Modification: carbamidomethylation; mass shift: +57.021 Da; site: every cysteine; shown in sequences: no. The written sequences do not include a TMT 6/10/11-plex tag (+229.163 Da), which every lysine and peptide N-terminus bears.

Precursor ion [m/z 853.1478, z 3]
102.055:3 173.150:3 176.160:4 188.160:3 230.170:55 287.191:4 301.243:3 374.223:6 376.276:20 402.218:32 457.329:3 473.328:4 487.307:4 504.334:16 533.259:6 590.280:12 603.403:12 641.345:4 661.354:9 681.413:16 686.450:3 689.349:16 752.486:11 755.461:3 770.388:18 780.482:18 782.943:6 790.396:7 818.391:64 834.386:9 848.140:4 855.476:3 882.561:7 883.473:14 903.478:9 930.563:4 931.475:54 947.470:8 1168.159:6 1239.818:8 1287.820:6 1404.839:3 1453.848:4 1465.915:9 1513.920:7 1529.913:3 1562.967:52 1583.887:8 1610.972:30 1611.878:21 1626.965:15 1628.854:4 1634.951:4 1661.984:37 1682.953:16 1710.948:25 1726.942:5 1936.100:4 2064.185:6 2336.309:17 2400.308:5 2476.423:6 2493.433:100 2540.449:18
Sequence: GDMGVEIPPEKVPM(ox)VQK, probability 0.95
Precursor error: -1.9 ppm
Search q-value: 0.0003
Neutral mass: 2556.422 Da
Stretches of unproven order: P9-K11, P13-M14
Labelled peaks:
102.055 3 imm E
173.150 3 ?
176.160 4 ?
188.160 3 ?
230.170 55 whole tag
287.191 4 b1
301.243 3 ?
374.223 6 a2
376.276 20 y1
402.218 32 b2
457.329 3 ?
473.328 4 ?
487.307 4 y2-NH3
504.334 16 y2
533.259 6 b3
590.280 12 b4
603.403 12 y3
641.345 4 ?
661.354 9 a5
681.413 16 int. PPEK
686.450 3 ?
689.349 16 b5
752.486 11 ?
755.461 3 ?
770.388 18 ?
780.482 18 int. PPEKV
782.943 6 ?
790.396 7 a6
818.391 64 b6
834.386 9 ?
848.140 4 ?
855.476 3 ?
882.561 7 y6-CH4SO
883.473 14 ?
903.478 9 a7
930.563 4 ?
931.475 54 b7
947.470 8 ?
1168.159 6 ?
1239.818 8 y7-CH4SO
1287.820 6 ?
1404.839 3 ?
1453.848 4 ?
1465.915 9 y9-CH4SO
1513.920 7 ?
1529.913 3 y9
1562.967 52 y10-CH4SO
1583.887 8 a11
1610.972 30 ?
1611.878 21 b11
1626.965 15 y10
1628.854 4 ?
1634.951 4 ?
1661.984 37 ?
1682.953 16 a12
1710.948 25 b12
1726.942 5 ?
1936.100 4 ?
2064.185 6 ?
2336.309 17 ?
2400.308 5 ?
2476.423 6 ?
2493.433 100 ?
2540.449 18 ?

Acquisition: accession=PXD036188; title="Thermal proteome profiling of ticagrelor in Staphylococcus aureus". Species: Staphylococcus aureus. The sample: tmt mix: ticagrelor doses and temperatures (2D thermal proteome profiling). Digestion enzyme: trypsin. The experiment used Q Exactive as its mass spectrometer.